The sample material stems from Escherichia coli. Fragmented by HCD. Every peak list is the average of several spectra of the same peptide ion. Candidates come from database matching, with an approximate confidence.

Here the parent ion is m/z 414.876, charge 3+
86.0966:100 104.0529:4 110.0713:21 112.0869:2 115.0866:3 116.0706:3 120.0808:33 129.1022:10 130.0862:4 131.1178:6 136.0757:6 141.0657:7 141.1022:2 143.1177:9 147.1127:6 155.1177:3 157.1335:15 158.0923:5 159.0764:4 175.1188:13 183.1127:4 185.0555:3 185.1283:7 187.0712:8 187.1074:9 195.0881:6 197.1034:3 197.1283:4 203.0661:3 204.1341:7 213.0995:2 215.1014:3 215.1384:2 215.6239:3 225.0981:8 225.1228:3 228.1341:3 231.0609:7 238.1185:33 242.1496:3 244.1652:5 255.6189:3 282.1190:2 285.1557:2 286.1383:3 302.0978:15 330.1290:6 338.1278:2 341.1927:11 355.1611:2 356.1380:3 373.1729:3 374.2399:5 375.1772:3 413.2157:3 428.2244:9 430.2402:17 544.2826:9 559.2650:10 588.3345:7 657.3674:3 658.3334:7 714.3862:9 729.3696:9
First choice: LADDVAVMSHGK, probability 0.99
Elemental formula: C52H87N15O18S; Intensity explained: 57%; Bond coverage: 8 of 11
Peak identities: 86.0966: imm L/I, 104.0529: imm M, 110.0713: imm H, 129.1022: y1-18, 130.0862: y1-17, 147.1127: y1, 157.1335: a2, 159.0764: AD-28 internal, 185.1283: b2, 187.0712: AD internal, 187.1074: y2-17, 195.0881: HG internal, 197.1034: SH-28 internal, 203.0661: DD-28 internal, 204.1341: y2, 215.1014: DV internal, 225.0981: SH internal, 231.0609: DD internal, 282.1190: SHG internal, 286.1383: DVA internal, 302.0978: ADD internal, 330.1290: DDV internal, 338.1278: MSH-18 internal, 341.1927: y3, 356.1380: MSH internal, 428.2244: y4, 559.2650: y5, 658.3334: y6, 729.3696: y7